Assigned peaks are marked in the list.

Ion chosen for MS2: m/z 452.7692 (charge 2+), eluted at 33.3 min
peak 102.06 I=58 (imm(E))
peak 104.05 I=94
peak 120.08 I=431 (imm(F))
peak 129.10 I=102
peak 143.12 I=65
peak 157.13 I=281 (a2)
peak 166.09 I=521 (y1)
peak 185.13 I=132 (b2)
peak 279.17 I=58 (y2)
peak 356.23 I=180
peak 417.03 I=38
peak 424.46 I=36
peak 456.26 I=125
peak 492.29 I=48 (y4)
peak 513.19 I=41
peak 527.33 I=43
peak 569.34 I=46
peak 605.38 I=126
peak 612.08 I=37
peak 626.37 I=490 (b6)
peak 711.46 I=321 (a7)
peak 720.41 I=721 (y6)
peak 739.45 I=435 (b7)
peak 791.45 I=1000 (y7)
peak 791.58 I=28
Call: LAEVGRLF (prob. 0.95)
Modifications: none; Formula: C42H69N11O11; Calculated mass: 903.5178 Da; Precursor mass error: +6.7 ppm; Cleavages seen: 5 of 7; Protein match: Long-chain acyl-CoA synthetase (SAMN02745219_00613, A0A1M6CA25); Protein positions: 7-14; Specificity: one end was not made by the enzyme; Order not shown by the fragments: E3-V4, G5-R6

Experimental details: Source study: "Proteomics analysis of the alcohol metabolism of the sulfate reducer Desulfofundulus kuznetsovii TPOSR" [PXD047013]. Sampled organism(s): Desulfofundulus sp. TPOSR. Recorded for this sample: strain: TPOSR (DSM 110707); genome: GCF_011393055.1; material: cells; treatment: methanol (20 mM) as electron donor; time: mid-exponential phase. Proteins were proteolysed with trypsin. Run on Orbitrap Exploris 480, fragmented with HCD.